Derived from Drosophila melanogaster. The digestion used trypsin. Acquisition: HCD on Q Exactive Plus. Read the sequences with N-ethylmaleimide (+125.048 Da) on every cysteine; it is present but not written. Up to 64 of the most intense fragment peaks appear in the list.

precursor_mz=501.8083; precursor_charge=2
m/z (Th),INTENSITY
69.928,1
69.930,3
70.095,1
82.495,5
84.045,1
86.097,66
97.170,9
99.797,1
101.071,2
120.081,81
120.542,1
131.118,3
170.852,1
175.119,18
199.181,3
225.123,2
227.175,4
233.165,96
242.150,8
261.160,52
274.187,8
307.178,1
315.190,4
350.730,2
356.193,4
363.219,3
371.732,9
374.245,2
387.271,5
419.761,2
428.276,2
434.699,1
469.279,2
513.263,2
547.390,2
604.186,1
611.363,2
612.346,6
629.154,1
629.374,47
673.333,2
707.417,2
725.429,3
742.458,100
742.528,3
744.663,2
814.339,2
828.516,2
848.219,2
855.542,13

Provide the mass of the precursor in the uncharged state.
Neutral mass = 2 × (m/z − 1.00728) = 1001.602 Da.

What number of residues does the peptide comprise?
Peptide length = 8 residues.

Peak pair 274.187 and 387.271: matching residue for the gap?
The two peaks differ by 113.084; this matches leucine or isoleucine (L/I), residue mass 113.084.

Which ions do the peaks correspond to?
| m/z | ion |
|---|---|
| 175.119 | y1 +R |
| 274.187 | y2 +V |
| 387.271 | y3 +I |
| 629.374 | y5 +QN |
| 315.190 | y5^2 |
| 742.458 | y6 +L |
| 371.732 | y6^2 |
| 855.542 | y7 +L |
| 428.276 | y7^2 |
| 261.160 | b2 +FL |
| 374.245 | b3 +L |
| 612.346 | y5-NH3 |
| 725.429 | y6-NH3 |
| 363.219 | y6-NH3^2 |
| 419.761 | y7-NH3^2 |
| 233.165 | a2 |
| 199.181 | int(LL-CO) |
| 227.175 | int(LL) |
| 242.150 | int(LQ) |
| 356.193 | int(LQN) |
| 469.279 | int(LLQN) |
| 84.045 | immonium Q-NH3 |
| 86.097 | immonium L/I |
| 101.071 | immonium Q |
| 120.081 | immonium F |

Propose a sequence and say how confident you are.
FLLQNIVR
Conf.: 0.99

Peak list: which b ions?
b2 and b3.

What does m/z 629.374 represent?
The m/z 629.374 peak is y5, meaning the last 5 residues (QNIVR), charge 1+.

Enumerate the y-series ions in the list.
y1, y2, y3, y5, y6 and y7.